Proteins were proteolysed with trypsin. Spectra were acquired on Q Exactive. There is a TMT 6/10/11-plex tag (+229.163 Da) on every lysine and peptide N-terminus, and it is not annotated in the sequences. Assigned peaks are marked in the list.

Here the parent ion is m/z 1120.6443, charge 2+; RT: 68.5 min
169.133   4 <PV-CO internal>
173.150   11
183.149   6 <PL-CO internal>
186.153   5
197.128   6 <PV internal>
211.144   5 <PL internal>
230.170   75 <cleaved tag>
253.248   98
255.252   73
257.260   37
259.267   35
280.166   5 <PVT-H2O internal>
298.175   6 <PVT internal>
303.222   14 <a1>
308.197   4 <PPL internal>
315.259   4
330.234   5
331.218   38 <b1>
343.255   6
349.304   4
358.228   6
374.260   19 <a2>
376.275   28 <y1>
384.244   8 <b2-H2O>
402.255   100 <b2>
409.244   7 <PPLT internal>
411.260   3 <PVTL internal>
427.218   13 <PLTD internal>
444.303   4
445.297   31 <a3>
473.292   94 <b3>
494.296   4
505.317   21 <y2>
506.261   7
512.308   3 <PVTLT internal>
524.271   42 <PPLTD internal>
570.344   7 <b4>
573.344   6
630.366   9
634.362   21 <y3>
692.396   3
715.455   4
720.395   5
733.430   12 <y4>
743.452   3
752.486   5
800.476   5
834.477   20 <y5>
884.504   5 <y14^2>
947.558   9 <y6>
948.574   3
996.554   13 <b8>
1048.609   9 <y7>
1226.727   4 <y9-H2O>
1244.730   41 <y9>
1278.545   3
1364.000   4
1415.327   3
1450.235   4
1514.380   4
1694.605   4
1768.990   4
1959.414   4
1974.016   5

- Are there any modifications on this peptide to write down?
  No, there is none to report.

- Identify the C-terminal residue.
  Lysine [K].

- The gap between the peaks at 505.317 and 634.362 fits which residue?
  Between the peaks lies a gap of 129.045, matching glutamate (E), for which the residue mass is 129.043.

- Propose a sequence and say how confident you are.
  TAAPPLTDPVTLTVEEK [almost certain]

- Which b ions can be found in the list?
  b1, b2, b3, b4 and b8.

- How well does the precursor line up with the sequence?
  That is an error of +1.0 ppm, since the calculated m/z is 1120.6431.